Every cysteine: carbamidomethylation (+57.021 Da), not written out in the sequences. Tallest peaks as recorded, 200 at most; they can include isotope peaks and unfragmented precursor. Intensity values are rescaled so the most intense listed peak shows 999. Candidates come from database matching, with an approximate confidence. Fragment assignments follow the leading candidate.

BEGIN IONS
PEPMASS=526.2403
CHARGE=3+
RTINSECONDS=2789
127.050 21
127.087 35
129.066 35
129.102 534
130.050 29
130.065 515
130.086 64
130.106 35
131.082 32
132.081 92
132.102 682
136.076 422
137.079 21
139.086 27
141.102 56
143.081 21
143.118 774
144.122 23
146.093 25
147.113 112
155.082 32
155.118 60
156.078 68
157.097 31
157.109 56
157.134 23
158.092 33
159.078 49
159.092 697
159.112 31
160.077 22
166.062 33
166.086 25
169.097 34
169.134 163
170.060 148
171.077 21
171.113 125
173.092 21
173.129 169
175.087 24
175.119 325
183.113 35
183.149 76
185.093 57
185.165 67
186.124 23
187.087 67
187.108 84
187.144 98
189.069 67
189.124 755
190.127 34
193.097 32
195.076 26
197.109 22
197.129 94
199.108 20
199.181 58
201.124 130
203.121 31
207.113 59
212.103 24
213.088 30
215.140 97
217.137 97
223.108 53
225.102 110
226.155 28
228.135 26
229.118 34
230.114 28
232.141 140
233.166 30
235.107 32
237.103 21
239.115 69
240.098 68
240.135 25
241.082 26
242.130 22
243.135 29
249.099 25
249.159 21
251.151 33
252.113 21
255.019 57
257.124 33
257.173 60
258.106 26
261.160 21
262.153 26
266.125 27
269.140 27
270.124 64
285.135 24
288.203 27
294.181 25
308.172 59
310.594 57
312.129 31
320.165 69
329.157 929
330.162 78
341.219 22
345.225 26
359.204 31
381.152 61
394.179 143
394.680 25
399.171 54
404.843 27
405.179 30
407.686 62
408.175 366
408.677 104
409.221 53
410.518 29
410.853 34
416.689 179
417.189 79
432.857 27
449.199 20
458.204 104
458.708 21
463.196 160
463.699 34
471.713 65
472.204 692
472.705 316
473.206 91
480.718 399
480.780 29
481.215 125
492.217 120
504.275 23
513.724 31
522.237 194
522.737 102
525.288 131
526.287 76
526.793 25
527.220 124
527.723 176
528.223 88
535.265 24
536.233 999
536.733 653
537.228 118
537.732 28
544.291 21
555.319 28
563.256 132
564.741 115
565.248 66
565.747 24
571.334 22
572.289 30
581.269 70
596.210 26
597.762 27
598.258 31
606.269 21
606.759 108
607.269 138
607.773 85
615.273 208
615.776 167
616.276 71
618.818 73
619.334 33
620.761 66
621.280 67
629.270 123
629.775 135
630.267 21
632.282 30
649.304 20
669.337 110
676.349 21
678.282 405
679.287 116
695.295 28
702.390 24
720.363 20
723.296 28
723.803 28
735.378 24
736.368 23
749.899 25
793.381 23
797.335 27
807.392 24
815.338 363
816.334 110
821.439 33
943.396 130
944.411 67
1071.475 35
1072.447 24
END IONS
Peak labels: y1 (132.102), y2 (189.124), y3 (320.165), b3 (329.157), b4 (492.217), b5 (563.256), b6 (678.282), b7 (815.338), b7^2+ (408.175), b8 (943.396), b8^2+ (472.204), b9^2+ (536.233), b10^2+ (629.270), b12^2+ (723.296), y2-H2O (171.113), b3-NH3 (312.129), b3-H2O^2+ (156.078), b7-H2O (797.335), b7-H2O^2+ (399.171), b8-H2O^2+ (463.196), b10-NH3^2+ (620.761), a5 (535.265), MG internal (189.069), YA-CO internal (207.113), YA internal (235.107), QQ internal (257.124), HQ internal (266.125), DHQ internal (381.152), Imm-Y (136.076), Imm-W (159.092), Imm-Y isotope (137.079), y2 isotope (190.127), b3 isotope (330.162), b7^2+ isotope (408.677), b8-H2O^2+ isotope (463.699), b8^2+ isotope (472.705), b8^2+ 2nd isotope (473.206), b9^2+ isotope (536.733), b10^2+ isotope (629.775), b6 isotope (679.287), b12^2+ isotope (723.803), b7 isotope (816.334)
Shortlist:
#1 RGDYADHQQWMGL | confident, 99%
Modified residues: none | Chemical formula: C68H97N21O21S | Share of listed intensity explained: 47% | Source protein: Gamma-crystallin D (CRYGD, P07320) | Species: Homo sapiens | Observed mass: 1575.699 Da

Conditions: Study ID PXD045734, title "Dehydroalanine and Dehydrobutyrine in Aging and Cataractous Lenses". Species: Homo sapiens. Sample details: material: lens fiber cells; extract: urea-insoluble fraction; lens region: cortex. Proteolytic enzyme: trypsin. Instrument: Q Exactive (fragmentation by HCD).